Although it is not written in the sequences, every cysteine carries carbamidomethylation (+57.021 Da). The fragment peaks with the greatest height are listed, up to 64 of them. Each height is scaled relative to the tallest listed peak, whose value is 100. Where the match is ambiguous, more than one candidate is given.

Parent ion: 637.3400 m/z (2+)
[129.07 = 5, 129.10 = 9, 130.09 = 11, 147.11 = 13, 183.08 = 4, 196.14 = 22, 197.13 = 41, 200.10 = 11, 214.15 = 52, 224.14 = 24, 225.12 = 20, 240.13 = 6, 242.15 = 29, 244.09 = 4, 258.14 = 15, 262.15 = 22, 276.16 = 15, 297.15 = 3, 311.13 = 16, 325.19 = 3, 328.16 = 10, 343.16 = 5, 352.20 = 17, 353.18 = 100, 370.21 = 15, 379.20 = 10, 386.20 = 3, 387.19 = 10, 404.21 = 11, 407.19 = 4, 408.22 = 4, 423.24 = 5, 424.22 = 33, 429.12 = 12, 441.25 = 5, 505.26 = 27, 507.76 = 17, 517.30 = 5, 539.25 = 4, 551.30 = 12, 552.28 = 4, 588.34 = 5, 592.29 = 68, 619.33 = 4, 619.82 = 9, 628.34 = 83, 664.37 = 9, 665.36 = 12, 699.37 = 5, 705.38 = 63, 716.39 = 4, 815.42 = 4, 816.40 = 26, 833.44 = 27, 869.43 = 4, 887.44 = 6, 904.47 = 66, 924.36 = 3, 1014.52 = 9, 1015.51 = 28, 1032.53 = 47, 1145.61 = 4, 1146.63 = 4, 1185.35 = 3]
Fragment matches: 147.11 y1 +K, 276.16 y2 +E, 404.21 y3 +Q, 505.26 y4 +T, 592.29 y5 +S, 705.38 y6 +L, 833.44 y7 +Q, 904.47 y8 +A, 1032.53 y9 +Q, 1145.61 y10 +L, 242.15 b2 +QL, 370.21 b3 +Q, 441.25 b4 +A, 129.10 y1-18, 130.09 y1-17, 258.14 y2-18, 386.20 y3-18, 387.19 y3-17, 815.42 y7-18, 816.40 y7-17, 408.22 y7-18(2+), 887.44 y8-17, 1014.52 y9-18, 1015.51 y9-17, 507.76 y9-18(2+), 224.14 b2-18, 225.12 b2-17, 352.20 b3-18, 353.18 b3-17, 423.24 b4-18, 424.22 b4-17, 551.30 b5-18, 552.28 b5-17, 664.37 b6-18, 665.36 b6-17, 214.15 a2, 628.34 precursor-18(2+), 200.10 internal-QA, 328.16 internal-QAQ
Rank 1: QLQAQLSTQEK (0.99)
Mods: none
Formula: C53H92N16O20
Calculated mass: 1272.6674 Da
Error: -1.5 ppm
Backbone bonds with an ion: 10 of 10
From protein: Calcium-binding and coiled-coil domain-containing protein 2 (CALCOCO2, Q13137)
Residues: 232-242
Neutral mass: 1272.665 Da
Order taken from the database: none

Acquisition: Sample organism: Homo sapiens. Dissociation method: HCD.